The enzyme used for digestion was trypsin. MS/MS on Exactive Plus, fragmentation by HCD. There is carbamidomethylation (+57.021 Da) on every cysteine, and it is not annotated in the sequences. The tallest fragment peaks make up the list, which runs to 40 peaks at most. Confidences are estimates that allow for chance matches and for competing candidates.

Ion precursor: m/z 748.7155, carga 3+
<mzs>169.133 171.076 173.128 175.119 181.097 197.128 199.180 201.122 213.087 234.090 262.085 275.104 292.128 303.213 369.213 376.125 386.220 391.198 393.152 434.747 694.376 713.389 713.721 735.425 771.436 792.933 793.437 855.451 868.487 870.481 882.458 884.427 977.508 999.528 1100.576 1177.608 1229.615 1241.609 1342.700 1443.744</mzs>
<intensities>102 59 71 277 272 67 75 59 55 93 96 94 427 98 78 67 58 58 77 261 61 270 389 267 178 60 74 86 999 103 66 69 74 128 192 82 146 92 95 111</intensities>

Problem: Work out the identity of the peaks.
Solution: y1 at 175.12; b2-NH3 at 275.10; b2 at 292.13; y2 at 303.21; y6++ at 386.22; b3 at 391.20; y7++ at 434.75; int. PPLEEK at 694.38; y6 at 771.44; y7 at 868.49; b9-H2O at 884.43; y8 at 999.53; y9 at 1100.58; y10 at 1229.62; y11 at 1342.70; y12 at 1443.74

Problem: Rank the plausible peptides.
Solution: YQVNGPAATLETMPPLEEKR
Match confidence: high, 99%
Other candidates: none in contention
Likely co-fragmented peptide: CTGGCPVTAVMDLM[Oxidation]PHQVVR (3+), giving b2 at 262.09; b4 at 376.13; y6 at 735.43; y7 at 882.46; y10 at 1241.61